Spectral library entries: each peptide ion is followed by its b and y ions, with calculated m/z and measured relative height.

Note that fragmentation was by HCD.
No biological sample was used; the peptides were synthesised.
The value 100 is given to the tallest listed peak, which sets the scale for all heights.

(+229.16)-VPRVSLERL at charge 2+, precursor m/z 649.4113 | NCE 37
132.102  2.0 "y1" | 288.203  34.0 "y2" | 329.239  72.0 "b1" |
417.246  3.0 "y3" | 485.296  34.0 "y8(2+)" | 505.813  20.0 "b7(2+)" |
530.330  3.0 "y4" | 582.393  8.0 "b3" | 583.864  100.0 "b8(2+)" |
617.362  8.0 "y5" | 716.430  10.0 "y6" | 881.577  3.0 "b6" |
969.584  17.0 "y8" | 1010.620  29.0 "b7"

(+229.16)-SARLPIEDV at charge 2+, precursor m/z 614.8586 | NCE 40
118.086  17.0 "y1" | 233.113  19.2 "y2" | 317.202  10.6 "b1" |
329.216  4.3 "b4(2+)" | 362.156  4.3 "y3" | 377.742  17.0 "b5(2+)" |
388.239  10.6 "b2" | 434.284  14.9 "b6(2+)" | 498.806  48.9 "b7(2+)" |
544.340  14.9 "b3" | 556.319  100.0 "b8(2+)" | 572.293  17.0 "y5" |
657.424  4.3 "b4" | 841.478  6.4 "y7" | 912.515  6.4 "y8"

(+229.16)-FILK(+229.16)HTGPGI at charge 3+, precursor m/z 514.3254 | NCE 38
132.102  1.0 "y1" | 189.123  3.0 "y2" | 286.176  48.0 "y3" |
343.198  13.0 "y4" | 377.239  12.0 "b1" | 444.245  4.0 "y5" |
480.836  100.0 "b4(2+)" | 490.323  14.0 "b2" | 549.365  55.0 "b5(2+)" |
581.304  2.0 "y6" | 599.889  19.0 "b6(2+)" | 603.407  7.0 "b3" |
628.400  31.0 "b7(2+)" | 705.437  3.0 "b9(2+)"

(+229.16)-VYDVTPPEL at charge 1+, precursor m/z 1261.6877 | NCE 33
329.239  21.0 "b1" | 358.197  13.0 "y3" | 455.250  60.0 "y4" |
492.302  10.0 "b2" | 556.298  2.0 "y5" | 607.329  100.0 "b3" |
706.397  57.0 "b4" | 807.445  79.0 "b5" | 904.498  4.0 "b6" |
1130.593  3.0 "b8"